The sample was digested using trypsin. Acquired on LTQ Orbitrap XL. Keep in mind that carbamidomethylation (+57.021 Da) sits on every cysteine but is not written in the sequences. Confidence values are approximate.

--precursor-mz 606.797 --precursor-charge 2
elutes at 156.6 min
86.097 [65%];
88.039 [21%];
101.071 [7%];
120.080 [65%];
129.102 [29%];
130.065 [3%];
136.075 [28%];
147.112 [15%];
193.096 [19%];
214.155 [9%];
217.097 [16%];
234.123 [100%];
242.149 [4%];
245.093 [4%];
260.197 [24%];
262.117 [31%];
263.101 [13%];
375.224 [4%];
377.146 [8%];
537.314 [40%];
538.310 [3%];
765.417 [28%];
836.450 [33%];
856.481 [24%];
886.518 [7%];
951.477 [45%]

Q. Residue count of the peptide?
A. A total of 11 residues.

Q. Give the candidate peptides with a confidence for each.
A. {"NFDAGSFVDIK": "very high"}

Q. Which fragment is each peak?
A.
imm L/I: 86.097
imm D: 88.039
imm F: 120.080
y1-H2O: 129.102
y1: 147.112
a2: 234.123
b2-NH3: 245.093
y2: 260.197
b2: 262.117
int FD: 263.101
y3: 375.224
b3: 377.146
y7: 765.417
y8: 836.450
y9: 951.477

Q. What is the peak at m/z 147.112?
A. Identity of m/z 147.112: y1 - the last residue (K), charge 1+.

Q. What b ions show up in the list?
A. b2 and b3.